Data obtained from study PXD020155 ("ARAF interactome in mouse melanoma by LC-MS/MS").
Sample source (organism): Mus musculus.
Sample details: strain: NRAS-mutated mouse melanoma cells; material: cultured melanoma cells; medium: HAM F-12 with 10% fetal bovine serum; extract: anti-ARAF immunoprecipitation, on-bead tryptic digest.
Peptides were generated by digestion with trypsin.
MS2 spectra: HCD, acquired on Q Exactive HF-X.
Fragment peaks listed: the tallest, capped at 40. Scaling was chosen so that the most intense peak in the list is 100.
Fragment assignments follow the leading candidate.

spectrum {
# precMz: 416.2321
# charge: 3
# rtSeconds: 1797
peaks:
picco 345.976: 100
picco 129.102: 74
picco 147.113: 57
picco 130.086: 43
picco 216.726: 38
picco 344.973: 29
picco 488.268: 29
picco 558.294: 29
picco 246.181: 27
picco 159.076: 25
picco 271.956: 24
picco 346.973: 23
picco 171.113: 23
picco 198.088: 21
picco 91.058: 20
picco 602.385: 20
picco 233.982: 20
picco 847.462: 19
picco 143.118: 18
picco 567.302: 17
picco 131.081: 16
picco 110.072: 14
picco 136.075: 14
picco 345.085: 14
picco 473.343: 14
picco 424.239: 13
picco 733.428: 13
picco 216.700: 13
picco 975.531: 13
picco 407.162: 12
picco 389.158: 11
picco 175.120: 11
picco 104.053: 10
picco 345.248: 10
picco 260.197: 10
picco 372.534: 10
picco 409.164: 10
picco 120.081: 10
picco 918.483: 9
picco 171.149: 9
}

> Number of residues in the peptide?
Residue count: 12.

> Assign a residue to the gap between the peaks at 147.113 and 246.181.
With a residue mass of 99.068, valine (V) matches the gap of 99.068.

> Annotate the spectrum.
Imm-M = 104.053, y1-H2O = 129.102, y1-NH3 = 130.086, a2 = 143.118, y1 = 147.113, b2 = 171.113, y2 = 246.181, y3 = 345.248, y7^2 = 424.239, y4 = 473.343, y9^2 = 488.268, y11-H2O^2 = 558.294, y11^2 = 567.302, y5 = 602.385, y6 = 733.428, y7 = 847.462, y9 = 975.531

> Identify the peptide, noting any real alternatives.
1. LGTGANMEKVVK, probability 99%

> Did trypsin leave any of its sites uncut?
No cut occurred after K9, so the count is 1.

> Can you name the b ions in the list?
b2.

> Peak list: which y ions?
y1, y2, y3, y4, y5, y6, y7, y9 and y11.